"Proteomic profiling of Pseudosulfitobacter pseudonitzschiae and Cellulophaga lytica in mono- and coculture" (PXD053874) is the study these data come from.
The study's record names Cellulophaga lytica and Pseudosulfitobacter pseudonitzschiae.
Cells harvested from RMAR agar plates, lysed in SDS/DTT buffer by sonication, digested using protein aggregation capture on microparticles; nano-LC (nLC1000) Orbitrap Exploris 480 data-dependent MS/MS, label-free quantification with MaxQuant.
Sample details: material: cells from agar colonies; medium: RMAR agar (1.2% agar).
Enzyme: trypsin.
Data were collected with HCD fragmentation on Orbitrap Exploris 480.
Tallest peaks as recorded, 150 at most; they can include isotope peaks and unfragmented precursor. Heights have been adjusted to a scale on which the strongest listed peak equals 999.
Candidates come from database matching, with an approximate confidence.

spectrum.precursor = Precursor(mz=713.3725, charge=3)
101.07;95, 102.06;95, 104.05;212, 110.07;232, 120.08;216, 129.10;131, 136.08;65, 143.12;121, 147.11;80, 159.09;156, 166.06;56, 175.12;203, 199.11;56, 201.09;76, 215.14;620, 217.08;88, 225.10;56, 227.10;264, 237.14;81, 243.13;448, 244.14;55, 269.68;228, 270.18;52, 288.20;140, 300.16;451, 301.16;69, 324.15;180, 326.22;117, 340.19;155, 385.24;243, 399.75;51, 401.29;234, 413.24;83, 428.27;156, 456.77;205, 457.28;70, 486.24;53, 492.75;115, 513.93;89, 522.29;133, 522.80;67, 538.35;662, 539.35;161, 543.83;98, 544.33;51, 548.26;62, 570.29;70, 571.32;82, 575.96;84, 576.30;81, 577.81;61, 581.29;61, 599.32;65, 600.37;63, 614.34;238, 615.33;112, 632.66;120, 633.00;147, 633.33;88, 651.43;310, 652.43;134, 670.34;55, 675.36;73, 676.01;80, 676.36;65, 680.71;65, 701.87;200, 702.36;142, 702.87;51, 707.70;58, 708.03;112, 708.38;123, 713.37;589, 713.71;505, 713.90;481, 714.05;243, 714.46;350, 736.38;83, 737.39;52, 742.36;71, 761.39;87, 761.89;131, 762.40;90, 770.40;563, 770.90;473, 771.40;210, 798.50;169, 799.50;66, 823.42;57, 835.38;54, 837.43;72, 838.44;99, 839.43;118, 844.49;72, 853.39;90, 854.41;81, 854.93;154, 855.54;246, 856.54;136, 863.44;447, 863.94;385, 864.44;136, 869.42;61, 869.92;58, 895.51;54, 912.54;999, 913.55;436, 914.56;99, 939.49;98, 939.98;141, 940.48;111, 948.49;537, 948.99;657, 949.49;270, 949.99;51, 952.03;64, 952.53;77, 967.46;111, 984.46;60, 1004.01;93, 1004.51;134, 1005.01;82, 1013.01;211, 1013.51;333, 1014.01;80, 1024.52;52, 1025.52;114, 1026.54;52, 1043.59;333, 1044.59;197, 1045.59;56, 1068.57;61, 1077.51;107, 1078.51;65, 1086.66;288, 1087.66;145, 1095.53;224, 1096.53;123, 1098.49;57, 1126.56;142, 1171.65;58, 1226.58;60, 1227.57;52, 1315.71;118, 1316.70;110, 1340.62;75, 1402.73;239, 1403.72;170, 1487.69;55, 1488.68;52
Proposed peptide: LEGIWHSGSQMGGFIHLLR
Confidence: high
Chemical formula: C97H148N28O25S | Precursor mass error: +3.1 ppm | Backbone bonds with an ion: 17 of 18 | Taxon: Cellulophaga lytica | Observed mass: 2137.096 Da | Order not fixed by the main ion series: G8-S9
Peak labels: [(101.07, "imm. Q"), (102.06, "imm. E"), (104.05, "imm. M"), (110.07, "imm. H"), (120.08, "imm. F"), (159.09, "imm. W"), (175.12, "y1"), (215.14, "a2"), (225.10, "int(HS)"), (243.13, "b2"), (244.14, "b2 isotope"), (269.68, "y4^2+"), (270.18, "y4^2+ isotope"), (288.20, "y2"), (300.16, "b3"), (301.16, "b3 isotope"), (324.15, "int(WH)"), (326.22, "y5^2+"), (385.24, "a4"), (399.75, "y6^2+"), (401.29, "y3"), (413.24, "b4"), (428.27, "y7^2+"), (456.77, "y8^2+"), (457.28, "y8^2+ isotope"), (486.24, "int(EGIW)"), (522.29, "y9^2+"), (522.80, "y9^2+ isotope"), (538.35, "y4"), (539.35, "y4 isotope"), (548.26, "b10^2+"), (571.32, "a5"), (577.81, "y10-NH3^2+"), (599.32, "b5"), (632.66, "y17^3+"), (633.00, "y17^3+ isotope"), (633.33, "y17^3+ 2nd isotope"), (651.43, "y5"), (652.43, "y5 isotope"), (701.87, "y13^2+"), (702.36, "y13^2+ isotope"), (702.87, "y13^2+ 2nd isotope"), (708.38, "a6"), (713.37, "prec^3+"), (713.71, "prec^3+ isotope"), (714.05, "prec^3+ 2nd isotope"), (736.38, "b6"), (737.39, "b6 isotope"), (761.39, "y14-H2O^2+"), (761.89, "y14-NH3^2+"), (762.40, "y14-NH3^2+ isotope"), (770.40, "y14^2+"), (770.90, "y14^2+ isotope"), (771.40, "y14^2+ 2nd isotope"), (798.50, "y6"), (799.50, "y6 isotope"), (823.42, "b7"), (854.93, "y15-NH3^2+"), (863.44, "y15^2+"), (863.94, "y15^2+ isotope"), (864.44, "y15^2+ 2nd isotope"), (869.42, "b16^2+"), (869.92, "b16^2+ isotope"), (895.51, "y8-NH3"), (912.54, "y8"), (913.55, "y8 isotope"), (914.56, "y8 2nd isotope"), (939.49, "y17-H2O^2+"), (939.98, "y17-NH3^2+"), (940.48, "y17-NH3^2+ isotope"), (948.49, "y17^2+"), (948.99, "y17^2+ isotope"), (949.49, "y17^2+ 2nd isotope"), (949.99, "y17^2+ 3rd isotope"), (967.46, "b9"), (1004.01, "y18-H2O^2+"), (1004.51, "y18-NH3^2+"), (1005.01, "y18-NH3^2+ isotope"), (1013.01, "y18^2+"), (1013.51, "y18^2+ isotope"), (1014.01, "y18^2+ 2nd isotope"), (1043.59, "y9"), (1044.59, "y9 isotope"), (1045.59, "y9 2nd isotope"), (1077.51, "b10-H2O"), (1078.51, "b10-H2O isotope"), (1095.53, "b10"), (1096.53, "b10 isotope"), (1171.65, "y10"), (1315.71, "y12"), (1340.62, "b13"), (1402.73, "y13"), (1487.69, "b14"), (1488.68, "b14 isotope")]